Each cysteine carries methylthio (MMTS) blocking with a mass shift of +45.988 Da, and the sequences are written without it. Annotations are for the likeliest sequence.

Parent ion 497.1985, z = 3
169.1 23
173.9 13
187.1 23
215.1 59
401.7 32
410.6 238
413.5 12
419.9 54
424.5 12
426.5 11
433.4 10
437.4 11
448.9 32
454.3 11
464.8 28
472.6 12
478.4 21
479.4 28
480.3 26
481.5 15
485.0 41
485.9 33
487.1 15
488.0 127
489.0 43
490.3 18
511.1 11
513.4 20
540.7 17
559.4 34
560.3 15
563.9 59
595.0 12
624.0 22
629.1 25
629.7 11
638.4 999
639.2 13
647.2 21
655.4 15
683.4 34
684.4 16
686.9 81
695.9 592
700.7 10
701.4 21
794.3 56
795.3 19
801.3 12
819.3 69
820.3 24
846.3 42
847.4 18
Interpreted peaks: 187.1 = a2, 215.1 = b2, 410.6 = y3 or b11(3+), 448.9 = y8(2+), 563.9 = y10(2+), 638.4 = y11(2+), 686.9 = y12-H2O(2+), 695.9 = y12(2+)
Peptide: VDCTEAGKETCNK, probability 99%
Calculated mass: 1488.5717 Da | Error: +1.3 ppm | Intensity explained: 65% | Bonds covered: 4 of 12 | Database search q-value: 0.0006 | From protein: Protein disulfide-isomerase (BEMITA_LOCUS10188, A0A9P0F4F9) | Location: 78-90 | Measured neutral mass: 1488.574 Da | Order not fixed by the main ion series: T4-E5, A6-K13

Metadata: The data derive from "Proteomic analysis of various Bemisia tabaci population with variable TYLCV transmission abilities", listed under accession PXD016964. Species sampled: Bemisia tabaci. Adults ground in liquid nitrogen, TCA-acetone precipitation, urea solubilisation, DTT reduction, MMTS blocking, trypsin digestion, SPE desalting; nanoLC C18 on LTQ Orbitrap Velos, top-10 DDA, triplicate injections with blanks. Sample conditions: material: whole adult insects; medium: cotton seedlings. The digest was prepared with trypsin. Data were collected on LTQ Orbitrap Velos. Low-resolution MS/MS; allow 0.5 m/z on fragment masses.